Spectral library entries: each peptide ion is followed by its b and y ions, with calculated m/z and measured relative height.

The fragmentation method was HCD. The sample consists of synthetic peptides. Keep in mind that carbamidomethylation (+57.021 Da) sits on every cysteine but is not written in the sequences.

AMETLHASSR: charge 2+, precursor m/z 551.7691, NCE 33
BEGIN PEAKS
900.453 / 62 [y(8)]
771.411 / 50 [y(7)]
754.355 / 7 [b(7)]
683.318 / 7 [b(6)]
670.363 / 37 [y(6)]
557.279 / 100 [y(5)]
546.259 / 4 [b(5)]
516.251 / 35 [y(9)²⁺]
450.730 / 36 [y(8)²⁺]
433.175 / 13 [b(4)]
420.220 / 56 [y(4)]
386.209 / 25 [y(7)²⁺]
349.183 / 19 [y(3)]
335.685 / 7 [y(6)²⁺]
332.127 / 15 [b(3)]
279.143 / 27 [y(5)²⁺]
203.085 / 43 [b(2)]
175.119 / 13 [y(1)]
END PEAKS

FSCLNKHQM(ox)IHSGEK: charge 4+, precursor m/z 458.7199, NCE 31
BEGIN PEAKS
1082.505 / 3 [y(9)]
945.446 / 3 [y(8)]
817.387 / 5 [y(7)]
799.382 / 4 [y(13)²⁺]
778.858 / 4 [b(13)²⁺]
719.367 / 33 [y(12)²⁺]
670.352 / 9 [y(6)]
662.825 / 21 [y(11)²⁺]
605.803 / 9 [y(10)²⁺]
562.268 / 100 [y(14)³⁺]
557.268 / 14 [y(5)]
541.756 / 16 [y(9)²⁺]
533.257 / 56 [y(13)³⁺]
519.575 / 2 [b(13)³⁺]
508.222 / 4 [b(4)]
500.568 / 1 [b(12)³⁺]
479.914 / 11 [y(12)³⁺]
473.227 / 5 [y(8)²⁺]
442.219 / 4 [y(11)³⁺]
420.209 / 20 [y(4)]
395.138 / 1 [b(3)]
361.506 / 6 [y(9)³⁺]
335.680 / 1 [y(6)²⁺]
333.177 / 6 [y(3)]
279.138 / 1 [y(5)²⁺]
235.108 / 13 [b(2)]
147.113 / 15 [y(1)]
END PEAKS

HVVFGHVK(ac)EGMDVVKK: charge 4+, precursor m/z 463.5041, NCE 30
BEGIN PEAKS
1075.582 / 1 [y(9)]
946.526 / 2 [b(8)]
905.476 / 3 [y(8)]
807.937 / 2 [y(14)²⁺]
776.433 / 11 [y(7)]
758.403 / 16 [y(13)²⁺]
719.412 / 4 [y(6)]
689.832 / 37 [b(12)²⁺]
684.869 / 4 [y(12)²⁺]
677.352 / 10 [b(6)]
656.358 / 1 [y(11)²⁺]
632.319 / 6 [b(11)²⁺]
588.372 / 36 [y(5)]
587.829 / 5 [y(10)²⁺]
566.799 / 100 [b(10)²⁺]
540.293 / 13 [b(5)]
538.961 / 3 [y(14)³⁺]
538.288 / 36 [b(9)²⁺]
473.767 / 32 [b(8)²⁺]
473.345 / 21 [y(4)]
388.714 / 5 [b(7)²⁺]
378.201 / 21 [b(10)³⁺]
374.276 / 38 [y(3)]
359.194 / 6 [b(9)³⁺]
339.180 / 19 [b(6)²⁺]
336.203 / 6 [b(3)]
294.689 / 10 [y(5)²⁺]
275.208 / 23 [y(2)]
237.176 / 16 [y(4)²⁺]
237.135 / 34 [b(2)]
187.642 / 3 [y(3)²⁺]
147.113 / 15 [y(1)]
END PEAKS

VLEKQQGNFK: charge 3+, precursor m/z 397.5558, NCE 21
BEGIN PEAKS
849.458 / 3 [y(7)]
721.363 / 8 [y(6)]
593.304 / 4 [y(5)]
546.296 / 100 [y(9)²⁺]
489.754 / 86 [y(8)²⁺]
465.246 / 6 [y(4)]
425.233 / 12 [y(7)²⁺]
294.181 / 2 [y(2)]
213.160 / 13 [b(2)]
147.113 / 2 [y(1)]
END PEAKS

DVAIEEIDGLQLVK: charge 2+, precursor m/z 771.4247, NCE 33
BEGIN PEAKS
1327.747 / 7 [y(12)]
1256.710 / 12 [y(11)]
1143.626 / 48 [y(10)]
1014.583 / 25 [y(9)]
942.441 / 2 [b(9)]
885.540 / 22 [y(8)]
772.456 / 28 [y(7)]
770.393 / 3 [b(7)]
657.429 / 24 [y(6)]
657.309 / 9 [b(6)]
600.408 / 3 [y(5)]
528.266 / 6 [b(5)]
487.324 / 11 [y(4)]
399.224 / 12 [b(4)]
359.265 / 10 [y(3)]
286.140 / 100 [b(3)]
246.181 / 8 [y(2)]
215.103 / 68 [b(2)]
147.113 / 14 [y(1)]
END PEAKS

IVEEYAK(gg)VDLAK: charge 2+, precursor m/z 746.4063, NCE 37
BEGIN PEAKS
1378.721 / 4 [y(11)]
1279.653 / 26 [y(10)]
1150.610 / 18 [y(9)]
1021.568 / 28 [y(8)]
858.504 / 35 [y(7)]
787.467 / 27 [y(6)]
545.329 / 35 [y(5)]
471.245 / 7 [b(4)]
446.261 / 39 [y(4)]
429.756 / 4 [y(7)²⁺]
342.202 / 57 [b(3)]
331.234 / 18 [y(3)]
218.150 / 19 [y(2)]
213.160 / 100 [b(2)]
147.113 / 22 [y(1)]
END PEAKS

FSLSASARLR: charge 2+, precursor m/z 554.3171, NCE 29
BEGIN PEAKS
933.515 / 40 [b(9)]
760.442 / 72 [y(7)]
673.410 / 14 [y(6)]
602.373 / 41 [y(5)]
480.783 / 70 [y(9)²⁺]
437.267 / 70 [y(8)²⁺]
380.725 / 21 [y(7)²⁺]
301.690 / 14 [y(5)²⁺]
288.203 / 14 [y(2)]
235.108 / 63 [b(2)]
175.119 / 100 [y(1)]
END PEAKS

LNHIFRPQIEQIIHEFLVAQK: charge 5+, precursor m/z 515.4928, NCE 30
BEGIN PEAKS
971.531 / 12 [y(8)]
834.472 / 11 [y(7)]
745.417 / 27 [b(12)²⁺]
710.393 / 8 [b(17)³⁺]
705.429 / 8 [y(6)]
688.875 / 25 [b(11)²⁺]
672.699 / 52 [b(16)³⁺]
663.382 / 17 [y(11)²⁺]
625.346 / 6 [b(5)]
624.846 / 8 [b(10)²⁺]
623.676 / 69 [b(15)³⁺]
599.353 / 8 [y(10)²⁺]
580.662 / 31 [b(14)³⁺]
560.325 / 8 [b(9)²⁺]
542.811 / 10 [y(9)²⁺]
503.783 / 49 [b(8)²⁺]
486.269 / 30 [y(8)²⁺]
478.277 / 12 [b(4)]
445.277 / 47 [y(4)]
365.193 / 17 [b(3)]
346.208 / 100 [y(3)]
275.171 / 5 [y(2)]
228.134 / 6 [b(2)]
147.113 / 25 [y(1)]
END PEAKS

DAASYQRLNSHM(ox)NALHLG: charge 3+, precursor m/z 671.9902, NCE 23
BEGIN PEAKS
914.450 / 50 [y(16)²⁺]
913.424 / 50 [b(16)²⁺]
878.931 / 50 [y(15)²⁺]
844.894 / 100 [b(15)²⁺]
835.415 / 25 [y(14)²⁺]
622.294 / 25 [b(11)²⁺]
187.071 / 50 [b(2)]
END PEAKS

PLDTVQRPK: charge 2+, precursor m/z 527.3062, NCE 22
BEGIN PEAKS
956.552 / 18 [y(8)]
843.468 / 100 [y(7)]
810.447 / 19 [b(7)]
728.441 / 42 [y(6)]
654.346 / 10 [b(6)]
627.394 / 24 [y(5)]
528.325 / 61 [y(4)]
526.287 / 25 [b(5)]
478.780 / 37 [y(8)²⁺]
454.253 / 6 [b(8)²⁺]
427.219 / 21 [b(4)]
422.238 / 37 [y(7)²⁺]
405.727 / 7 [b(7)²⁺]
400.267 / 19 [y(3)]
364.724 / 2 [y(6)²⁺]
326.171 / 60 [b(3)]
244.166 / 25 [y(2)]
211.144 / 58 [b(2)]
147.113 / 2 [y(1)]
END PEAKS

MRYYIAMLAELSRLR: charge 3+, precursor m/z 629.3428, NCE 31
BEGIN PEAKS
1242.601 / 13 [b(10)]
1113.558 / 4 [b(9)]
1042.521 / 11 [b(8)]
957.584 / 4 [y(8)]
929.437 / 39 [b(7)]
856.455 / 21 [b(14)²⁺]
844.500 / 10 [y(7)]
799.940 / 100 [y(13)²⁺]
798.397 / 36 [b(6)]
773.463 / 11 [y(6)]
727.360 / 11 [b(5)]
718.408 / 29 [y(12)²⁺]
644.420 / 12 [y(5)]
636.876 / 24 [y(11)²⁺]
621.804 / 5 [b(10)²⁺]
580.334 / 35 [y(10)²⁺]
557.283 / 8 [b(9)²⁺]
544.816 / 9 [y(9)²⁺]
531.336 / 15 [y(4)]
521.764 / 14 [b(8)²⁺]
479.296 / 10 [y(8)²⁺]
465.222 / 15 [b(7)²⁺]
444.304 / 3 [y(3)]
422.754 / 15 [y(7)²⁺]
399.702 / 13 [b(6)²⁺]
387.235 / 8 [y(6)²⁺]
364.183 / 3 [b(5)²⁺]
322.714 / 55 [y(5)²⁺]
288.203 / 11 [y(2)]
288.149 / 21 [b(2)]
266.172 / 4 [y(4)²⁺]
222.656 / 2 [y(3)²⁺]
175.119 / 61 [y(1)]
END PEAKS

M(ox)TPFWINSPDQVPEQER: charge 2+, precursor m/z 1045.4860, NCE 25
BEGIN PEAKS
1597.760 / 4 [y(13)]
1432.657 / 20 [b(12)]
1411.681 / 20 [y(12)]
1333.588 / 4 [b(11)]
1298.597 / 41 [y(11)]
1184.554 / 26 [y(10)]
1097.522 / 35 [y(9)]
993.450 / 9 [b(8)]
921.444 / 91 [y(15)²⁺]
906.418 / 9 [b(7)]
885.442 / 7 [y(7)]
799.384 / 4 [y(13)²⁺]
792.375 / 17 [b(6)]
757.384 / 9 [y(6)]
679.291 / 13 [b(5)]
658.315 / 100 [y(5)]
493.212 / 9 [b(4)]
432.220 / 4 [y(3)]
304.162 / 4 [y(2)]
249.090 / 9 [b(2)]
175.119 / 4 [y(1)]
END PEAKS